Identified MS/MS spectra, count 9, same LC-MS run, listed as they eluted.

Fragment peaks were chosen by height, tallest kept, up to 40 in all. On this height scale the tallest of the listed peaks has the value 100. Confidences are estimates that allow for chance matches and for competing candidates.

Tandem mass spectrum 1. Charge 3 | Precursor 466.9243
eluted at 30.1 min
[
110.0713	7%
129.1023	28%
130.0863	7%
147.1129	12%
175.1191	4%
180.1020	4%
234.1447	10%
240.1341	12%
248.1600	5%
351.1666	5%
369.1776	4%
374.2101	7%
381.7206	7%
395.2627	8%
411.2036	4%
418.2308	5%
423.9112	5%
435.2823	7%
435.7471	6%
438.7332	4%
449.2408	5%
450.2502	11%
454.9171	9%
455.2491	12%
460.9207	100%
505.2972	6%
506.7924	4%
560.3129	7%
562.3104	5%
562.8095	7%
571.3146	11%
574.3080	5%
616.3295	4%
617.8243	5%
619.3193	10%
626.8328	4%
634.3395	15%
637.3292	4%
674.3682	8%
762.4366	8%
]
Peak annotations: H immonium = 110.0713, y1-H2O = 129.1023, y1-NH3 = 130.0863, y1 = 147.1129, y2 = 234.1447, b2-H2O = 240.1341, b3-H2O = 369.1776, b6-H2O^2+ = 374.2101, y7^2+ = 381.7206, y11^3+ = 423.9112, b7-H2O^2+ = 438.7332, y8^2+ = 450.2502, p-H2O^3+ = 460.9207, y5 = 505.2972, y9^2+ = 506.7924, y10-H2O^2+ = 562.3104, y10-H2O^2+ M+1 = 562.8095, y10^2+ = 571.3146, b10-H2O^2+ = 574.3080, y6-H2O = 616.3295, b11-H2O^2+ = 617.8243, b5-H2O = 619.3193, b11^2+ = 626.8328, y6 = 634.3395, b5 = 637.3292, y7 = 762.4366
Best hit: EKELHKEGTISK [very strong]

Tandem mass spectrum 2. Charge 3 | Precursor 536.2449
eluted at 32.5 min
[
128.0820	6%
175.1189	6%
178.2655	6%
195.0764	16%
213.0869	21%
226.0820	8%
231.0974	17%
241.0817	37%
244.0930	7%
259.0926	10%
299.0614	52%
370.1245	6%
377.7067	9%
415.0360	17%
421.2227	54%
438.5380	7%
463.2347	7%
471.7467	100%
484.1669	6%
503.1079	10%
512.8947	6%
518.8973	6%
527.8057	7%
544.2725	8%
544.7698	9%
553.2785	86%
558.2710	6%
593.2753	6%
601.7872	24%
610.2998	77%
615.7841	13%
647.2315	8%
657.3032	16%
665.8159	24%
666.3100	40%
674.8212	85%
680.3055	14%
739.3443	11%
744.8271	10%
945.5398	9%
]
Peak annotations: y1 = 175.1189, int EN-H2O = 226.0820, a2 = 231.0974, b2-H2O = 241.0817, int EN = 244.0930, b2 = 259.0926, b3-H2O = 370.1245, y6^2+ = 377.7067, y7^2+ = 421.2227, y8-NH3^2+ = 463.2347, y8^2+ = 471.7467, b4-H2O = 484.1669, y9-H2O^2+ = 544.2725, y9-NH3^2+ = 544.7698, y9^2+ = 553.2785, y10-NH3^2+ = 601.7872, y10^2+ = 610.2998, b5-H2O = 647.2315, y11-H2O^2+ = 665.8159, y11-NH3^2+ = 666.3100, y11^2+ = 674.8212, y12^2+ = 739.3443
Best hit: EEENYTSATHNRR [very strong]

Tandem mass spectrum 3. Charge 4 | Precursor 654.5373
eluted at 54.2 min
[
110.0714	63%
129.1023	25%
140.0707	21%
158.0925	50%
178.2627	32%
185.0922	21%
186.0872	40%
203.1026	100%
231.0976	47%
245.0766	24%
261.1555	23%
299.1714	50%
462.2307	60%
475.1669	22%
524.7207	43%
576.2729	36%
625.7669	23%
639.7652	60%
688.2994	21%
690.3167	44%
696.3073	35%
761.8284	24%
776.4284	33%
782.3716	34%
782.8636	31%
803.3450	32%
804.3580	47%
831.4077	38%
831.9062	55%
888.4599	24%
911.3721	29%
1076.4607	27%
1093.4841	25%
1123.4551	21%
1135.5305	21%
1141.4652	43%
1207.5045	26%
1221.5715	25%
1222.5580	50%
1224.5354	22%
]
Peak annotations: H immonium = 110.0714, y1-H2O = 129.1023, a2 = 203.1026, b2 = 231.0976, int ED = 245.0766, y2 = 261.1555, y4 = 462.2307, b4 = 475.1669, y5 = 576.2729, b11^2+ = 639.7652, y6 = 690.3167, b12^2+ = 696.3073, b13^2+ = 761.8284, b14-H2O^2+ = 803.3450, y7 = 804.3580, y10-NH3 = 1076.4607, y10 = 1093.4841, b10-H2O = 1123.4551, b10 = 1141.4652, y11-NH3 = 1207.5045, y11 = 1224.5354
Best hit: TEDEIHEDTAHLMTTSNNNSNNK [very strong]

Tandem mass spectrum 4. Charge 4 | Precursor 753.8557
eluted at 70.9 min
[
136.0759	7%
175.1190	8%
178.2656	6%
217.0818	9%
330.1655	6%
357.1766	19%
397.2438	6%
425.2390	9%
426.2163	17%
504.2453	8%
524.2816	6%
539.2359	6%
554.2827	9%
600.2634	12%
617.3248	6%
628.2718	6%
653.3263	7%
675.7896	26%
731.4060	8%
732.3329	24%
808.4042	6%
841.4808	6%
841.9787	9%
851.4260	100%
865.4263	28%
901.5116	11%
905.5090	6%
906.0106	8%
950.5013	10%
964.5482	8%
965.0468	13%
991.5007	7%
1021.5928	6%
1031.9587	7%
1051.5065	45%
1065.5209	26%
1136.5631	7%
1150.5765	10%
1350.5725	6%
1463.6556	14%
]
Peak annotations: Y immonium = 136.0759, y1 = 175.1190, y7^2+ = 426.2163, y4 = 524.2816, int PTNTAD = 600.2634, b5 = 628.2718, y5 = 653.3263, b12^2+ = 675.7896, b13^2+ = 732.3329, y7 = 851.4260, y8 = 950.5013, b19^2+ = 1031.9587, y9 = 1065.5209, y10 = 1136.5631, b12 = 1350.5725, b13 = 1463.6556
Best hit: YPETHPHSNTGELPTNTADVPTEFTTR [strong]

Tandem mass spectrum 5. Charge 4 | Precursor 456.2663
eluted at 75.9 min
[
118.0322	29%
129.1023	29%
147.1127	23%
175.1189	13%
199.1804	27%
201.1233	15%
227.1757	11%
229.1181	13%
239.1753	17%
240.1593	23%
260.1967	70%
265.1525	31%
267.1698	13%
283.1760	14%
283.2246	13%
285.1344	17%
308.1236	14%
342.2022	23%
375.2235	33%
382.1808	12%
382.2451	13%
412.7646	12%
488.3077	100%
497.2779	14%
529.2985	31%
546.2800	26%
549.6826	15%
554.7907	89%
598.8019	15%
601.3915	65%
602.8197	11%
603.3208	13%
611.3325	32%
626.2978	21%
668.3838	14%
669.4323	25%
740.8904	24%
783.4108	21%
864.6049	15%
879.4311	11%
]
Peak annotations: y1-H2O = 129.1023, y1 = 147.1127, int LI-CO = 199.1804, int DL-CO = 201.1233, int LI = 227.1757, int DL = 229.1181, y2 = 260.1967, int DLI = 342.2022, y3 = 375.2235, y4 = 488.3077, b8^2+ = 497.2779, b9-NH3^2+ = 546.2800, b9^2+ = 554.7907, y5 = 601.3915, b10-NH3^2+ = 602.8197, b10-NH3^2+ M+1 = 603.3208, b10^2+ = 611.3325
Best hit: KTHKQELQDLILDLK [very strong]

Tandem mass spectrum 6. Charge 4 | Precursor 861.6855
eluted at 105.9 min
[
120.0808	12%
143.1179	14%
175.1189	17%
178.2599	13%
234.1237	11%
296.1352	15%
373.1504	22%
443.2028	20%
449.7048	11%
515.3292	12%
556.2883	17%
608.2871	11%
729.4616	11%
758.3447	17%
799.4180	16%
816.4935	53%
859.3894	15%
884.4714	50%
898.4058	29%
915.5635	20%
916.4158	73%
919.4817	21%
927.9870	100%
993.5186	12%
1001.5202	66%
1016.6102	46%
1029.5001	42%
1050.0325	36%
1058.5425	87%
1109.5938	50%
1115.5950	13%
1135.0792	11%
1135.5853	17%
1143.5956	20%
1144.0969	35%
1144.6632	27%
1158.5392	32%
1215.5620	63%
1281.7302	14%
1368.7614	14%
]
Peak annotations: F immonium = 120.0808, y1 = 175.1189, b3 = 296.1352, b4 = 443.2028, b9-H2O^2+ = 449.7048, y4 = 515.3292, b5 = 556.2883, b12^2+ = 608.2871, y6 = 729.4616, b7 = 758.3447, y14^2+ = 799.4180, y7 = 816.4935, b8 = 859.3894, y16^2+ = 884.4714, b9-H2O = 898.4058, y8 = 915.5635, b9 = 916.4158, y17-NH3^2+ = 919.4817, y17^2+ = 927.9870, y18^2+ = 1001.5202, y9 = 1016.6102, b10 = 1029.5001, y19-NH3^2+ = 1050.0325, y19^2+ = 1058.5425, y21-NH3^2+ = 1135.0792, y21-NH3^2+ M+1 = 1135.5853, y21^2+ = 1143.5956, y21^2+ M+1 = 1144.0969, y10 = 1144.6632, b11 = 1158.5392, b12 = 1215.5620, y11 = 1281.7302, y12 = 1368.7614
Best hit: SAHFLSDTGLEGINFSGLNDSHQTVSTLNLLR [very strong]

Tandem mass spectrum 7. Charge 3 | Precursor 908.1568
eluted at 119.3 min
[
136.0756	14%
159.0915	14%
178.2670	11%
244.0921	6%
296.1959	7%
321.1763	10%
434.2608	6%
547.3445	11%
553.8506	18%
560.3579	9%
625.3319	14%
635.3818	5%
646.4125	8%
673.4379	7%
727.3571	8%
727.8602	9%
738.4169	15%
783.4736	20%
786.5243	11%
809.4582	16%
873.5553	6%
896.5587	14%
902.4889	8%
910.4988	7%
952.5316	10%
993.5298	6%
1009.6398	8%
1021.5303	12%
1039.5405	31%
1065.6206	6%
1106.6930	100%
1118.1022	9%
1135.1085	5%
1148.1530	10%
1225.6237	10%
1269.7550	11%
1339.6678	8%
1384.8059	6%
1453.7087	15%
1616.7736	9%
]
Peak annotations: Y immonium = 136.0756, W immonium = 159.0915, b3-H2O = 244.0921, y3 = 321.1763, y4 = 434.2608, y5 = 547.3445, y10^2+ = 553.8506, int PLLHV = 560.3579, b6 = 625.3319, y11^2+ = 635.3818, y6 = 646.4125, int PLLHVL = 673.4379, b13^2+ = 727.3571, b13^2+ M+1 = 727.8602, b7 = 738.4169, y7 = 783.4736, b8 = 809.4582, y8 = 896.5587, p-NH3^3+ = 902.4889, b9 = 910.4988, y9 = 1009.6398, b10-H2O = 1021.5303, b10 = 1039.5405, y10 = 1106.6930, y19^2+ = 1118.1022, b11 = 1225.6237, y11 = 1269.7550, b12 = 1339.6678, b13 = 1453.7087, b14 = 1616.7736
Best hit: SSSLLHLATEWNNYPLLHVLLSSK [very strong]

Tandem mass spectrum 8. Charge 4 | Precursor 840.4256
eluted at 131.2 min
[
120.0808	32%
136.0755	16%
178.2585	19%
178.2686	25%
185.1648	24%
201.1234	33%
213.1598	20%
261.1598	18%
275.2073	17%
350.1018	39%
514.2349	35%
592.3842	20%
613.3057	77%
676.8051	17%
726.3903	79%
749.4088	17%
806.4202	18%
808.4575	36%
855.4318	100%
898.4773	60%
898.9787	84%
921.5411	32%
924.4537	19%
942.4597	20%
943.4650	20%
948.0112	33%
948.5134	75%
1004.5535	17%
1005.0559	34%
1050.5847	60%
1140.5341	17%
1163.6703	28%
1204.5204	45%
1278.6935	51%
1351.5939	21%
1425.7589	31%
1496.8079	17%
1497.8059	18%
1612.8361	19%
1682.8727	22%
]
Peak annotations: F immonium = 120.0808, int VL-CO = 185.1648, int LS = 201.1234, int VL = 213.1598, int FL = 261.1598, y2 = 275.2073, int SM(+15.99)D = 350.1018, b4 = 514.2349, y5 = 592.3842, b5 = 613.3057, b6 = 726.3903, y14^2+ = 806.4202, y7 = 808.4575, b7 = 855.4318, y16^2+ = 898.4773, y16^2+ M+1 = 898.9787, y8 = 921.5411, b8-H2O = 924.4537, b8 = 942.4597, b8 M+1 = 943.4650, y17^2+ = 948.0112, y18^2+ = 1004.5535, y18^2+ M+1 = 1005.0559, y9 = 1050.5847, b10-CH4SO = 1140.5341, y10 = 1163.6703, b10 = 1204.5204, y11 = 1278.6935, b11 = 1351.5939, y12 = 1425.7589, y13 = 1496.8079, y13 M+1 = 1497.8059, b14-CH4SO = 1612.8361, y15 = 1682.8727
Best hit: NRNEVLESM(+15.99)DFLVLADAFDIELSEFGIKK [very strong]

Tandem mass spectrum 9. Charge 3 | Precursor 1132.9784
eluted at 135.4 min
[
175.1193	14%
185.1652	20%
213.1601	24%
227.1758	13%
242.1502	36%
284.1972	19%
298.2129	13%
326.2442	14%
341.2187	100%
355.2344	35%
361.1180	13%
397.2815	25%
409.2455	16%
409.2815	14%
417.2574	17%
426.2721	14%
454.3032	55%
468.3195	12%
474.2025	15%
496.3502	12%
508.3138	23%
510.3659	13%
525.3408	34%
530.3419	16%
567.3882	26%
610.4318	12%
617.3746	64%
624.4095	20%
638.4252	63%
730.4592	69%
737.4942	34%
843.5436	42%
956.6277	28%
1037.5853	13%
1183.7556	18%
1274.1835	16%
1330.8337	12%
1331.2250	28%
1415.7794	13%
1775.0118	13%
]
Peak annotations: y1 = 175.1193, a2 = 185.1652, b2 = 213.1601, int LL = 227.1758, int LQ = 242.1502, int LAV = 284.1972, int LLA = 298.2129, b3 = 341.2187, int LQL = 355.2344, int MDN = 361.1180, int LLAV = 397.2815, y3 = 417.2574, int QLLA = 426.2721, b4 = 454.3032, int LQLL = 468.3195, int IMDN = 474.2025, y4 = 530.3419, b5 = 567.3882, a6 = 610.4318, y5 = 617.3746, b6 = 638.4252, y6 = 730.4592, b7 = 737.4942, y7 = 843.5436, y8 = 956.6277, y18^2+ = 1037.5853, y10 = 1183.7556, y22^2+ = 1274.1835, y11 = 1330.8337, y25^2+ = 1415.7794, y15 = 1775.0118
Best hit: VLQLLAVIMDNIGEIDESLFNLLILSLNKR [very strong]

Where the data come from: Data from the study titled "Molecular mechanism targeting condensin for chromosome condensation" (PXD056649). The analysed material came from Saccharomyces cerevisiae. Purified proteins crosslinked with BS3 (or EDC/NHS), resolved by SDS-PAGE, bands reduced, alkylated, digested with GluC plus trypsin or trypsin only; EASY-Spray 50 cm C18 nanoLC, Orbitrap Fusion Lumos, high/high MS and MS2 in Orbitrap. Sample conditions: material: recombinant full-length Sgo1 with condensin holo-complex; treatment: BS3 crosslinking; extract: gel band, GluC then trypsin digest. For digestion, trypsin was used. The instrument in this experiment was Orbitrap Fusion Lumos.